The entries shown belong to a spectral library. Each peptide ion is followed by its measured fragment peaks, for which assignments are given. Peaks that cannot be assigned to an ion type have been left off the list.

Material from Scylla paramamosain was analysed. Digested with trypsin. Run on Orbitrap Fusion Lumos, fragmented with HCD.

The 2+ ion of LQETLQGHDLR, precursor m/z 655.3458
101.071 ... 9 Imm-Q
110.071 ... 100 Imm-H
158.092 ... 8 y1-NH3+
175.119 ... 56 y1+
195.088 ... 11 int. GH
225.098 ... 25 int. HD-CO
225.123 ... 19 b2-NH3+
230.113 ... 9 int. QE-CO
242.150 ... 42 b2+
253.093 ... 8 int. HD
258.109 ... 11 int. QE
288.203 ... 99 y2+
310.115 ... 9 int. GHD
403.230 ... 9 y3+
540.289 ... 10 y4+
597.309 ... 38 y5+
708.342 ... 15 y6-NH3+
725.368 ... 30 y6+
838.452 ... 29 y7+
939.500 ... 46 y8+
1050.533 ... 15 y9-H2O+
1068.542 ... 58 y9+
Estimated confidence: secure, 99%

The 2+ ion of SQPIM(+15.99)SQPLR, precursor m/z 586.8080
175.119 ... 16 y1+
199.071 ... 5 b2-NH3+
216.098 ... 22 b2+
358.179 ... 7 int. PIM(+15.99)
368.229 ... 10 y3-NH3+
385.256 ... 15 y3+
447.264 ... 5 y8-CH4SO++
479.262 ... 8 y8++
513.315 ... 4 y4+
600.346 ... 25 y5+
683.383 ... 45 y6-CH4SO+
747.381 ... 28 y6+
796.467 ... 20 y7-CH4SO+
860.466 ... 11 y7+
893.520 ... 100 y8-CH4SO+
957.518 ... 22 y8+
Estimated confidence: secure, 99%

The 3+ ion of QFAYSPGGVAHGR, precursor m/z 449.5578
101.071 ... 11 a1+
110.071 ... 64 Imm-H
120.081 ... 52 Imm-F
136.076 ... 70 Imm-Y
158.092 ... 18 y1-NH3+
175.119 ... 100 y1+
212.103 ... 10 int. PGG
228.134 ... 25 int. GVA
232.140 ... 16 y2+
258.124 ... 14 b2-H2O+
329.160 ... 13 b3-H2O+
369.200 ... 17 y3+
375.704 ... 23 y8++
440.237 ... 35 y4+
596.326 ... 22 y6+
653.342 ... 57 y7+
750.400 ... 23 y8+
Estimated confidence: secure, 99%